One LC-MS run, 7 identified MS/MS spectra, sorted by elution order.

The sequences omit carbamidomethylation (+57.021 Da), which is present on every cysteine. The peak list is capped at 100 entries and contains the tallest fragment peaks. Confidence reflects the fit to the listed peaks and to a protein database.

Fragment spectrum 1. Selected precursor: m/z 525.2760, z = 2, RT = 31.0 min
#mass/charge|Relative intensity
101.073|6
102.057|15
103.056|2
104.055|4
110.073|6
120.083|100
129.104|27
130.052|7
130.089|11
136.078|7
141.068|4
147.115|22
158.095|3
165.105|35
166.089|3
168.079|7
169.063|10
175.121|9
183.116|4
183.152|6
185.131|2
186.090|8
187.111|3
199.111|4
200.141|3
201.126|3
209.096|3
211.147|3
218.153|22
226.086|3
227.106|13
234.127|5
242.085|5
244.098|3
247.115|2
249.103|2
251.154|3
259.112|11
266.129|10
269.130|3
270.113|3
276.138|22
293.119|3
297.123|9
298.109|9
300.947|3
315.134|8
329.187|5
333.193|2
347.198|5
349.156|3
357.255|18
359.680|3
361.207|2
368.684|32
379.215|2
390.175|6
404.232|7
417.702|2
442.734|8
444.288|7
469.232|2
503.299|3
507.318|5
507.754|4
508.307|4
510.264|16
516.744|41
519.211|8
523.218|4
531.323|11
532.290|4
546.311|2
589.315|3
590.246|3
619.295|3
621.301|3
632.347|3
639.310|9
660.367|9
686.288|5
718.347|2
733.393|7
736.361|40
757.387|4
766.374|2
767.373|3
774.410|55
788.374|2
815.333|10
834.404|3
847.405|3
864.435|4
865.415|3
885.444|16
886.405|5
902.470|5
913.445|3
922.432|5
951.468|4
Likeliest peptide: FQNESSPIK
Estimated confidence: 0.99
Organism: Brochothrix thermosphacta
Peak annotations: y(1) 147.12, y(3) 357.26, y(4) 444.29, y(5) 531.32, y(6) 660.37, y(7) 774.41, y(8) 902.47, b(2) 276.14, y(1)-H2O 129.10, y(1)-NH3 130.09, y(7)-NH3 757.39, y(8)-NH3 885.44, y(8)-H2O^2+ 442.73, b(2)-NH3 259.11, b(8)-NH3 886.41, internal-PI-CO 183.15, internal-PI 211.15, internal-NE-H2O 226.09, internal-NE 244.10, Imm-Q 101.07, Imm-E 102.06, Imm-F 120.08

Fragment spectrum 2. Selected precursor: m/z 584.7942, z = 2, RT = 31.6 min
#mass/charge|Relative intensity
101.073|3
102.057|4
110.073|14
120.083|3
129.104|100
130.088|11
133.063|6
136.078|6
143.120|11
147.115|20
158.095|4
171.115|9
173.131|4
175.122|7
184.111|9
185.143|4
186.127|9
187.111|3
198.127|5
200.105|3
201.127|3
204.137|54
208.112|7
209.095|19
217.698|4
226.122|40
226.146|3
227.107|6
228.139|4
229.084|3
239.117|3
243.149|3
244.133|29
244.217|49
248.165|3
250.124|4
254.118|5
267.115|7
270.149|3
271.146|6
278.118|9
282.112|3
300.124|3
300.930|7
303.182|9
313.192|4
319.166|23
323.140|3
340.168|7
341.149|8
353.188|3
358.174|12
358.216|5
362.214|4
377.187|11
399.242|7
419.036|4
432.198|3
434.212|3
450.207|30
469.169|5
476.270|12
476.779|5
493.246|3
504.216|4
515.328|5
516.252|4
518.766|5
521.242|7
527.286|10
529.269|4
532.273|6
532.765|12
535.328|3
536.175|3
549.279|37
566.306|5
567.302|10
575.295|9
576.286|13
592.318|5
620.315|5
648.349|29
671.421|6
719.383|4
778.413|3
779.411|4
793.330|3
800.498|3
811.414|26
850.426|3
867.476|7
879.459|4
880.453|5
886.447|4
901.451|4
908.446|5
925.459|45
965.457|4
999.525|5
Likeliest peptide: DKNYVVMDGK
Estimated confidence: 0.99
Organism: Brochothrix thermosphacta
Peak annotations: y(1) 147.12, y(2) 204.14, y(3) 319.17, y(4) 450.21, y(5) 549.28, y(6) 648.35, y(7) 811.41, y(8) 925.46, y(9)^2+ 527.29, b(2) 244.13, b(3) 358.17, b(4) 521.24, b(5) 620.32, b(6) 719.38, b(7) 850.43, b(8) 965.46, y(1)-H2O 129.10, y(1)-NH3 130.09, y(2)-H2O 186.13, y(2)-NH3 187.11, y(4)-H2O 432.20, y(9)-NH3^2+ 518.77, b(2)-H2O 226.12, b(2)-NH3 227.11, b(3)-H2O 340.17, b(3)-NH3 341.15, b(4)-NH3 504.22, a(4) 493.25, a(5) 592.32, precursor-NH3^2+ 576.29, internal-KN 243.15, internal-NY-CO 250.12, internal-NY 278.12, internal-YVV 362.21, internal-NYV 377.19, Imm-Y 136.08

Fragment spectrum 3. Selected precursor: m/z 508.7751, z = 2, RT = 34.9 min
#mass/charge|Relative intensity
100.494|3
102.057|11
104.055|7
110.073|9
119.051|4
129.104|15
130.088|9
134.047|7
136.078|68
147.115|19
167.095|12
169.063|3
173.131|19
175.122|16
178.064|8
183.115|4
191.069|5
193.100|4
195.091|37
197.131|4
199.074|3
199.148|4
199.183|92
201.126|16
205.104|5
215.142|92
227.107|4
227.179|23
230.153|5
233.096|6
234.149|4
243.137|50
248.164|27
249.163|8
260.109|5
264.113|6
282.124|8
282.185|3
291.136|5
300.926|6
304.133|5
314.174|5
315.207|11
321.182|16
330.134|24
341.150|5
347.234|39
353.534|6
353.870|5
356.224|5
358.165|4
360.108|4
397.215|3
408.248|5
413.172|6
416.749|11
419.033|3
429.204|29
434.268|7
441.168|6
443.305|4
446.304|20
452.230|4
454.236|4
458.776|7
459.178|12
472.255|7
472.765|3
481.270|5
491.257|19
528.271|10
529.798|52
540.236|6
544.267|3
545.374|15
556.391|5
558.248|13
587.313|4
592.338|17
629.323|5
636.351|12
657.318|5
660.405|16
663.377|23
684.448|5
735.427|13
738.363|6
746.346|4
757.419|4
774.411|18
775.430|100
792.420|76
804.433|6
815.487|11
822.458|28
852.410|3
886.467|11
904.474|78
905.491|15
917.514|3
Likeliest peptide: GHSVSIFNR
Estimated confidence: 0.90
Organism: Brochothrix thermosphacta
Peak annotations: y(1) 175.12, y(5) 636.35, y(6) 735.43, y(7) 822.46, b(2) 195.09, b(3) 282.12, b(3)-H2O 264.11, a(2) 167.10, Imm-H 110.07
Further peaks fit a co-eluting peptide: IEDDVVVTK/2 at m/z 509.28, with y(1) 147.12, b(2) 243.14, y(2) 248.16, y(3) 347.23, b(3) 358.17, y(4) 446.30, y(5) 545.37, y(6) 660.41, y(7) 775.43, y(8) 904.47

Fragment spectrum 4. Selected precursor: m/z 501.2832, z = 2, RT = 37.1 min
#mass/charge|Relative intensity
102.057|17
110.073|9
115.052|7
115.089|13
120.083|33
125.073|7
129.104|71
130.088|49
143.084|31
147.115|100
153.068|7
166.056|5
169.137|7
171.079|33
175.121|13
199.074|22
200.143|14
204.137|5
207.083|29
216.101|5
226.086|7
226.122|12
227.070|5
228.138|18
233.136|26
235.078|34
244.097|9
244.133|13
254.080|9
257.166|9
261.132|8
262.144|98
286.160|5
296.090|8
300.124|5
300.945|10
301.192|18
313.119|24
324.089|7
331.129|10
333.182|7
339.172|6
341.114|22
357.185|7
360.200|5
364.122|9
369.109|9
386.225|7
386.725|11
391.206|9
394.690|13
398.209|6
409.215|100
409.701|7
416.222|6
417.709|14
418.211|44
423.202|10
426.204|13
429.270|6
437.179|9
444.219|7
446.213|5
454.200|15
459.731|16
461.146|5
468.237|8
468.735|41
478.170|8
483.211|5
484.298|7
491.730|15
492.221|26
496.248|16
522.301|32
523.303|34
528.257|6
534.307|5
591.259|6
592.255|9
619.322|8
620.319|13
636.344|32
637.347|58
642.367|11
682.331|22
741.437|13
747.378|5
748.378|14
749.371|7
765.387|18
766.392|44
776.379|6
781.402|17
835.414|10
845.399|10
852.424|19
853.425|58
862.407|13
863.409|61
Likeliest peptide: M(+15.99)IVGLGNPGK
Estimated confidence: 0.90
Organism: Brochothrix thermosphacta
Peak annotations: y(1) 147.12, y(2) 204.14, y(3) 301.19, y(7) 642.37, y(8) 741.44, b(2) 261.13, b(3) 360.20, y(1)-H2O 129.10, y(1)-NH3 130.09, y(4)-NH3 398.21, b(8)-NH3 781.40, a(2) 233.14
Further peaks fit a co-eluting peptide: M(+15.99)SENIFDK/2 at m/z 500.23, with b(2) 235.08, y(2) 262.14, b(3) 364.12, y(3) 409.22, b(4) 478.17, y(4) 522.30, y(5) 636.34, y(6) 765.39, y(7) 852.42

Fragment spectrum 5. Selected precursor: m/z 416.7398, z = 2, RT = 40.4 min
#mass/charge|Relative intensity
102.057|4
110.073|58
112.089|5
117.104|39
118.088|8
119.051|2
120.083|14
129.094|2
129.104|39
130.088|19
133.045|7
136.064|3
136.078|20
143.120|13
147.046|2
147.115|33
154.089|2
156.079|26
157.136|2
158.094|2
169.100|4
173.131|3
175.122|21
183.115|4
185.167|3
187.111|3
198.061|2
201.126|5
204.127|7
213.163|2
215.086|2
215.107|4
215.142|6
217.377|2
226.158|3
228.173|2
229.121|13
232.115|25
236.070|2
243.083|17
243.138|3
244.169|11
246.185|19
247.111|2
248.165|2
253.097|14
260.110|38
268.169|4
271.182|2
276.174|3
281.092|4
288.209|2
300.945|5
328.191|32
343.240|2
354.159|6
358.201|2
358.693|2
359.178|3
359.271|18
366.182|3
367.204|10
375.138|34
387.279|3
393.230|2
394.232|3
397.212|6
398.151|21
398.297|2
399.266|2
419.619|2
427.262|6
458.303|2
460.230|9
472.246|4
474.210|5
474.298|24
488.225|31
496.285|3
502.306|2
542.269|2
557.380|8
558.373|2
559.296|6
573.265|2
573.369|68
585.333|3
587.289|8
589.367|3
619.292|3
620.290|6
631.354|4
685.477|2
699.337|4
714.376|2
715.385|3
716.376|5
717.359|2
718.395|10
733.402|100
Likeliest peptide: VCVDLVK
Estimated confidence: 0.99
Peak annotations: y(1) 147.12, y(2) 246.19, y(3) 359.27, y(4) 474.30, y(5) 573.37, y(6) 733.40, y(6)^2+ 367.20, b(2) 260.11, b(3) 359.18, b(4) 474.21, b(5) 587.29, y(1)-H2O 129.10, y(1)-NH3 130.09, y(2)-H2O 228.17, y(6)-H2O 715.39, y(6)-NH3 716.38, y(6)-H2O^2+ 358.20, y(6)-NH3^2+ 358.69, a(2) 232.12, a(5) 559.30, internal-VDL 328.19, internal-CVD 375.14, internal-VDLV 427.26, internal-CVDL 488.23, Imm-C(cam) 133.05

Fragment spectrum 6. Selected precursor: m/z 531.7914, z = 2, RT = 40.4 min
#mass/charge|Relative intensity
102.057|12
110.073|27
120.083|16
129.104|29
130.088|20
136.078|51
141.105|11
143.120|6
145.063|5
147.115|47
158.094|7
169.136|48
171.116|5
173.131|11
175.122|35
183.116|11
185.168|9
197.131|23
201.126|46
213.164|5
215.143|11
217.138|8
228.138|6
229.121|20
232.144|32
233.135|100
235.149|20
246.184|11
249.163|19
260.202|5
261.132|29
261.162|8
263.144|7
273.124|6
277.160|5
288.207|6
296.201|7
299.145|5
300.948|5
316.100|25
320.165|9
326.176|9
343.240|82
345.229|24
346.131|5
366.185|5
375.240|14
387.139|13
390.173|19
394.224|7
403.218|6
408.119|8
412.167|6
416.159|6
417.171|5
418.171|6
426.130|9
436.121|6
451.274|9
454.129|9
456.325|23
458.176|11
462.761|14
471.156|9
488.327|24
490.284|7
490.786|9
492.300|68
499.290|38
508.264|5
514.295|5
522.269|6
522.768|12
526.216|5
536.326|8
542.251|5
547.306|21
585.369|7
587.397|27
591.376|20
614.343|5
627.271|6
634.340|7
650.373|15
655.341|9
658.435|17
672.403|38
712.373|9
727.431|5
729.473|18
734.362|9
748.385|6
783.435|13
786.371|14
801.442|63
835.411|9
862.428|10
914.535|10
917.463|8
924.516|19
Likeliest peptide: EGM(+15.99)AAVISIR
Estimated confidence: 0.90
Organism: Brochothrix thermosphacta
Peak annotations: y(1) 175.12, y(2) 288.21, y(3) 375.24, y(4) 488.33, y(5) 587.40, y(6) 658.44, y(7) 729.47, y(1)-NH3 158.09, b(3)-H2O 316.10, b(4)-H2O 387.14, b(5)-H2O 458.18, a(1) 102.06
Further peaks fit a co-eluting peptide: M(+15.99)LESELPVK/2 at m/z 531.29, with y(1) 147.12, y(2) 246.18, b(2) 261.13, y(3) 343.24, b(3) 390.17, y(4) 456.33, y(5) 585.37, y(6) 672.40, y(8) 914.54

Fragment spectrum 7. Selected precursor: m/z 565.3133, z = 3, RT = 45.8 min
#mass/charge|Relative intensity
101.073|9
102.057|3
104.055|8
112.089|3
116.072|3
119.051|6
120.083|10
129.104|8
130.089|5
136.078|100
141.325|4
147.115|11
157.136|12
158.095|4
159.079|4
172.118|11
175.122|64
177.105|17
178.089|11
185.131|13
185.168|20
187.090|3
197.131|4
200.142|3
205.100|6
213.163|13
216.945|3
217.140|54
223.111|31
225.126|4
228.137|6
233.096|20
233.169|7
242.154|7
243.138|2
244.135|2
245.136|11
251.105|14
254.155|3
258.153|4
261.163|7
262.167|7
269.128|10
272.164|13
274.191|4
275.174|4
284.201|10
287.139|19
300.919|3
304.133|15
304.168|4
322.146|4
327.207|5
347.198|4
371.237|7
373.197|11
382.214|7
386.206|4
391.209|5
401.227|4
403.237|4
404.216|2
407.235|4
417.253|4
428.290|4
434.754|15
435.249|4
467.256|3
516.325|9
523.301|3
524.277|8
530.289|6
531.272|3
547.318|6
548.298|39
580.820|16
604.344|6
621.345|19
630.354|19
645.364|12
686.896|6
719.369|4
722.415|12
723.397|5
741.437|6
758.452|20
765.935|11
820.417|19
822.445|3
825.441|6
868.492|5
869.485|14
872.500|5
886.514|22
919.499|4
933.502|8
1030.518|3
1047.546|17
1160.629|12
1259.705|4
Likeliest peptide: YSAIVLNITDKEAEK
Estimated confidence: 0.99
Organism: Brochothrix thermosphacta
Peak annotations: y(1) 147.12, y(3) 347.20, y(5) 604.34, y(6) 719.37, y(7) 820.42, y(8) 933.50, y(8)^2+ 467.26, y(9) 1047.55, y(9)^2+ 524.28, y(10) 1160.63, y(10)^2+ 580.82, y(11) 1259.71, y(11)^2+ 630.35, y(12)^2+ 686.90, y(13)^2+ 722.42, y(14)^2+ 765.94, b(2) 251.11, b(3) 322.15, y(1)-H2O 129.10, y(1)-NH3 130.09, y(9)-NH3 1030.52, y(11)-H2O^2+ 621.35, b(2)-H2O 233.10, b(3)-H2O 304.13, a(2) 223.11, internal-SAI-H2O 254.16, internal-SAI 272.16, internal-AIV 284.20, internal-VLN 327.21, internal-SAIV 371.24, Imm-E 102.06, Imm-Y 136.08
Further peaks fit a co-eluting peptide: MIQLELQQK/2 at m/z 565.82, with b(2) 245.14, y(2) 275.17, b(3) 373.20, y(3) 403.24, y(4) 516.33, y(5) 645.36, y(6) 758.45, y(7) 886.51

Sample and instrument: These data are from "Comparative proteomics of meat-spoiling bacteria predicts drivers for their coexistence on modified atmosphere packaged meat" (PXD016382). Sample conditions: material: bacterial cells; medium: meat simulation medium; time: exponential growth phase. The protease used was trypsin. Instrument: Q Exactive HF-X, HCD.